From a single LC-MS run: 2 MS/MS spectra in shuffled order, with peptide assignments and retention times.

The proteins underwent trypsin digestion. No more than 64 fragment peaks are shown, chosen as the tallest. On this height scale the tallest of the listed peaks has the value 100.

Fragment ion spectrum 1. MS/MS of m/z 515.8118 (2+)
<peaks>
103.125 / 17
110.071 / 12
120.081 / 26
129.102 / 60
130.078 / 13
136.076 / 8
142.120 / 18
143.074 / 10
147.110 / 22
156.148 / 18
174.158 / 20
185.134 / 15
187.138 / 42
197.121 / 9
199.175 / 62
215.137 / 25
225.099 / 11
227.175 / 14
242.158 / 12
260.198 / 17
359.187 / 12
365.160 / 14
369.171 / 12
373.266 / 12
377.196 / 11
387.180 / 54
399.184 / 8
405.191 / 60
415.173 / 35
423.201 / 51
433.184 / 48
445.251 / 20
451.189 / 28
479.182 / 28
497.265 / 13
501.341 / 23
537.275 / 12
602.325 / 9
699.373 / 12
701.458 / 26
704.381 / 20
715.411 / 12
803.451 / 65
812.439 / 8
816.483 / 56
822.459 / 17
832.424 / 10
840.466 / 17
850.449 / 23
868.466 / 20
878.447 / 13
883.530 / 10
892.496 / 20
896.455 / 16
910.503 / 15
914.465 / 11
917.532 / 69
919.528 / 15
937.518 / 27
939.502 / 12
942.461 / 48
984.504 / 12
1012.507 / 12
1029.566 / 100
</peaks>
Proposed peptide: ITDSIGAILK, almost certain, 99%
Matched peaks:
<peaks>
103.125 / 17 (?)
110.071 / 12 (?)
120.081 / 26 (?)
129.102 / 60 (y(1)-18)
130.078 / 13 (?)
136.076 / 8 (?)
142.120 / 18 (?)
143.074 / 10 (?)
147.110 / 22 (?)
156.148 / 18 (?)
174.158 / 20 (?)
185.134 / 15 (?)
187.138 / 42 (?)
197.121 / 9 (?)
199.175 / 62 (?)
215.137 / 25 (b(2))
225.099 / 11 (?)
227.175 / 14 (?)
242.158 / 12 (?)
260.198 / 17 (y(2))
359.187 / 12 (?)
365.160 / 14 (?)
369.171 / 12 (?)
373.266 / 12 (?)
377.196 / 11 (?)
387.180 / 54 (?)
399.184 / 8 (b(4)-18)
405.191 / 60 (?)
415.173 / 35 (?)
423.201 / 51 (?)
433.184 / 48 (?)
445.251 / 20 (?)
451.189 / 28 (?)
479.182 / 28 (?)
497.265 / 13 (?)
501.341 / 23 (y(5))
537.275 / 12 (?)
602.325 / 9 (?)
699.373 / 12 (?)
701.458 / 26 (y(7))
704.381 / 20 (?)
715.411 / 12 (?)
803.451 / 65 (?)
812.439 / 8 (?)
816.483 / 56 (y(8))
822.459 / 17 (?)
832.424 / 10 (?)
840.466 / 17 (?)
850.449 / 23 (?)
868.466 / 20 (?)
878.447 / 13 (?)
883.530 / 10 (?)
892.496 / 20 (?)
896.455 / 16 (?)
910.503 / 15 (?)
914.465 / 11 (?)
917.532 / 69 (y(9))
919.528 / 15 (?)
937.518 / 27 (?)
939.502 / 12 (?)
942.461 / 48 (?)
984.504 / 12 (?)
1012.507 / 12 (?)
1029.566 / 100 (?)
</peaks>
Eluted at 39.6 min

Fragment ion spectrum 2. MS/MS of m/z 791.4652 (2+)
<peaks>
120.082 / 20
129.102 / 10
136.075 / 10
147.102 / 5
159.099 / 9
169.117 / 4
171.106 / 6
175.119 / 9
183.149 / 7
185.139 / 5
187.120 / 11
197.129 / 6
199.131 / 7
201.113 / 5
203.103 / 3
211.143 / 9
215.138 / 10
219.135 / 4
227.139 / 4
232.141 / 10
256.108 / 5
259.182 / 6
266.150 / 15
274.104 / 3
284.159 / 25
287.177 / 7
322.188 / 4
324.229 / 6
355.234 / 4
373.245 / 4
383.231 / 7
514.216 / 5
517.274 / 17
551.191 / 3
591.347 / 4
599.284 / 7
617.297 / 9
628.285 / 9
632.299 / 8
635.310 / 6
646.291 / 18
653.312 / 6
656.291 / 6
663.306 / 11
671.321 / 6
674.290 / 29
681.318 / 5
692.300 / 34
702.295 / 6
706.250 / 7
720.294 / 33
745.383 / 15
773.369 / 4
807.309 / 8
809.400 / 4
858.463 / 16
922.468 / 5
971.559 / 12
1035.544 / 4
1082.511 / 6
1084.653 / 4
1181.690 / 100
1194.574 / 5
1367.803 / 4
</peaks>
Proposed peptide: LTSVPLLILN(+0.98)GIDGR, almost certain, 99%
Matched peaks:
<peaks>
120.082 / 20 (?)
129.102 / 10 (?)
136.075 / 10 (?)
147.102 / 5 (?)
159.099 / 9 (?)
169.117 / 4 (?)
171.106 / 6 (?)
175.119 / 9 (y(1))
183.149 / 7 (?)
185.139 / 5 (?)
187.120 / 11 (?)
197.129 / 6 (b(2)-18)
199.131 / 7 (?)
201.113 / 5 (?)
203.103 / 3 (?)
211.143 / 9 (?)
215.138 / 10 (b(2))
219.135 / 4 (?)
227.139 / 4 (?)
232.141 / 10 (y(2))
256.108 / 5 (?)
259.182 / 6 (?)
266.150 / 15 (?)
274.104 / 3 (?)
284.159 / 25 (b(3)-18)
287.177 / 7 (?)
322.188 / 4 (?)
324.229 / 6 (int(PLL))
355.234 / 4 (?)
373.245 / 4 (?)
383.231 / 7 (b(4)-18)
514.216 / 5 (?)
517.274 / 17 (y(5))
551.191 / 3 (?)
591.347 / 4 (y(11)(2+))
599.284 / 7 (?)
617.297 / 9 (?)
628.285 / 9 (?)
632.299 / 8 (y(6))
635.310 / 6 (?)
646.291 / 18 (?)
653.312 / 6 (?)
656.291 / 6 (?)
663.306 / 11 (?)
671.321 / 6 (?)
674.290 / 29 (?)
681.318 / 5 (?)
692.300 / 34 (?)
702.295 / 6 (?)
706.250 / 7 (?)
720.294 / 33 (?)
745.383 / 15 (y(7))
773.369 / 4 (?)
807.309 / 8 (?)
809.400 / 4 (?)
858.463 / 16 (y(8))
922.468 / 5 (?)
971.559 / 12 (y(9))
1035.544 / 4 (?)
1082.511 / 6 (?)
1084.653 / 4 (?)
1181.690 / 100 (y(11))
1194.574 / 5 (?)
1367.803 / 4 (y(13))
</peaks>
Eluted at 79.9 min